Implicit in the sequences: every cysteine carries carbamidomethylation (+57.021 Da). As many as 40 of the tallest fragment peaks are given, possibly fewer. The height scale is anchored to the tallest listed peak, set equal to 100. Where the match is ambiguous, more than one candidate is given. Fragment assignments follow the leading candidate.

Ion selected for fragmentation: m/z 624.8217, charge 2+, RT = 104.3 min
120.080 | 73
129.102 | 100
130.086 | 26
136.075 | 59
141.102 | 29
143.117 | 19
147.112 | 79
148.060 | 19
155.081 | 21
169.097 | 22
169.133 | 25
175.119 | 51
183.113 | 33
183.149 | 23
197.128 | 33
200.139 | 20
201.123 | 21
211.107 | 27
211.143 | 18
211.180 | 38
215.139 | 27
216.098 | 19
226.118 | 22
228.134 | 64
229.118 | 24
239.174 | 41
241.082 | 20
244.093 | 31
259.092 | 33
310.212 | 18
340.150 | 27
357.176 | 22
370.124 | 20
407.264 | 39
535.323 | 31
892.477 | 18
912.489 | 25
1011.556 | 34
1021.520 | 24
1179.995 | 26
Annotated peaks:
  120.080 immonium F
  129.102 y1-H2O
  130.086 y1-NH3
  147.112 y1
  200.139 a2
  211.107 b2-NH3
  228.134 b2
  340.150 b3-NH3
  357.176 b3
  407.264 y3
  535.323 y4
  892.477 y7
  1021.520 y8
Peptide call: INEEEVQFLK
ID confidence: 90%
Could also be: none
Monoisotopic mass: 1247.6398 Da; Error: -8.7 ppm; Cleavages seen: 5 of 9; From protein: Alanine--tRNA ligase, cytoplasmic (AARS1, P49588); Position in protein: 375-384; Neutral mass: 1247.629 Da; Specificity: one end was not made by the enzyme; Order taken from the database: I1-N2, E4-V6, F8-L9

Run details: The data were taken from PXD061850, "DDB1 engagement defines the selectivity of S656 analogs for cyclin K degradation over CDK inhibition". Species sampled: Homo sapiens. Proteins were subjected to digestion with trypsin. The fragmentation method was HCD, and the measurements were made on Q Exactive HF.